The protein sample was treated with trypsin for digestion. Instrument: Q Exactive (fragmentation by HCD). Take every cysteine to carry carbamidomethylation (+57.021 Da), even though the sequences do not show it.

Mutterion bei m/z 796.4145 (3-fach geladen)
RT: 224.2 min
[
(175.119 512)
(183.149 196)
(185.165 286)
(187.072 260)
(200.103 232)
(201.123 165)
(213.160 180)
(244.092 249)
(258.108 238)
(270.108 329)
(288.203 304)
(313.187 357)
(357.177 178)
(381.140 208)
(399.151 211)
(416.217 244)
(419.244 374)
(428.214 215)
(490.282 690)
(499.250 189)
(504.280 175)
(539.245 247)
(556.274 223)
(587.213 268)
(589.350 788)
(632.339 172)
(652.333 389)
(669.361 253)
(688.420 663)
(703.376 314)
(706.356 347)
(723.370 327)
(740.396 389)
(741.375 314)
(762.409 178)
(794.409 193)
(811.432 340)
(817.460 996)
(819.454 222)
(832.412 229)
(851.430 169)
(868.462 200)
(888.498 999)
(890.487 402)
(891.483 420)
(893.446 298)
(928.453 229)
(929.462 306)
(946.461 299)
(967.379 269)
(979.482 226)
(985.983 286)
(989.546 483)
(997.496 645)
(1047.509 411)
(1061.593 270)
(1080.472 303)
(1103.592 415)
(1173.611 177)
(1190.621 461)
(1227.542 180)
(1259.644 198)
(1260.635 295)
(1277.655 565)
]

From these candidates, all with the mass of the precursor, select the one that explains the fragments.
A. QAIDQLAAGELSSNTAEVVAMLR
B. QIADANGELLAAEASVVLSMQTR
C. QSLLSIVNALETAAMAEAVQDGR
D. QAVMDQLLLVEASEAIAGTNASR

The answer is A, QAIDQLAAGELSSNTAEVVAMLR. Matched fragment ions of the b and y series: 21 for A, 4 for B, 2 for C and 2 for D.

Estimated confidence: confident
Ion assignments:
mz,ion
888.498,y8
817.460,y7
589.350,y5
490.282,y4
688.420,y6
997.496,b10
1277.655,y12
175.119,y1
989.546,y9
1190.621,y11
1103.592,y10
652.333,b6-NH3
740.396,b7
419.244,y3
313.187,b3
811.432,b8
723.370,b7-NH3
288.203,y2
1260.635,y12-NH3
187.072,internal-GE
669.361,b6
244.092,internal-DQ
539.245,b5-NH3
258.108,internal-AGE
200.103,b2
979.482,b10-H2O
556.274,b5
428.214,b4
868.462,b9
1259.644,y12-H2O
794.409,b8-NH3
357.177,internal-IDQ
851.430,b9-NH3
201.123,internal-LS